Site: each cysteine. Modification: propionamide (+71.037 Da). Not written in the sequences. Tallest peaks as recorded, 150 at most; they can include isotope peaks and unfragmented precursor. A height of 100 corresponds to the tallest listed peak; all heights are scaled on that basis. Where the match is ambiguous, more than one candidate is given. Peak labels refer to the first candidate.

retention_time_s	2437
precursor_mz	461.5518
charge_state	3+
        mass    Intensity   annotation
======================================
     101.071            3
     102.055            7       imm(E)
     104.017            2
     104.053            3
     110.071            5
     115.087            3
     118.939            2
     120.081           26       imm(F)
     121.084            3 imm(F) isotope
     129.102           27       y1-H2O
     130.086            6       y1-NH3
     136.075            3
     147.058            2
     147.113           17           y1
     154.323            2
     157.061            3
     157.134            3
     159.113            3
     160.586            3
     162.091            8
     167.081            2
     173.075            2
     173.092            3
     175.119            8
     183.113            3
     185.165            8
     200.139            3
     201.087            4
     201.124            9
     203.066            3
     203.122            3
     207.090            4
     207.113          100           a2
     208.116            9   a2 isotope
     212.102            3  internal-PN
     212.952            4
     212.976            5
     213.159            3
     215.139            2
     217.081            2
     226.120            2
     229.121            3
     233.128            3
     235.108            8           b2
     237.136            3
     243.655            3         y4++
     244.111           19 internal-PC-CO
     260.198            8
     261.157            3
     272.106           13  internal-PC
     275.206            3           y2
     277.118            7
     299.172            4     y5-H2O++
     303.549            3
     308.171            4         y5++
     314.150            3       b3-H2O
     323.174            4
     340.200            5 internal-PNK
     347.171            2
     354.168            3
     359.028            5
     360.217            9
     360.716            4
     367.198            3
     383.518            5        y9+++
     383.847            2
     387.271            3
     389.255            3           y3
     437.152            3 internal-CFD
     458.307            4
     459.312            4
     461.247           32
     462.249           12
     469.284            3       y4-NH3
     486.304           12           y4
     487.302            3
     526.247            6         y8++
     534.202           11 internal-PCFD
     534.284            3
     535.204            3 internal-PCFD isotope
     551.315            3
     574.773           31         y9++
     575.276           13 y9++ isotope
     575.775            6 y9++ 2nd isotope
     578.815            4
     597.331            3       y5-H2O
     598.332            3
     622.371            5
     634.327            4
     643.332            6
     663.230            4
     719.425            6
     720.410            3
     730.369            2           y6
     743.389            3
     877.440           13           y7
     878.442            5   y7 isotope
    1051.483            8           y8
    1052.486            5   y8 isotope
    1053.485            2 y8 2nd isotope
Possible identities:
* SFPCFDEPNKK: 99%
Molecular formula: C62H91N15O19S; Calculated monoisotopic mass: 1381.6336 Da; Error: -0.0 ppm; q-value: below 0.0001; Species: Bos taurus; Neutral mass: 1381.634 Da

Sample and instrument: Species: Bos taurus. Sample details: strain: German Holstein; material: kidney cortex and medulla; medium: total mixed ration, 15% crude protein. Protein digestion was performed with trypsin. Spectrometer: Q Exactive HF.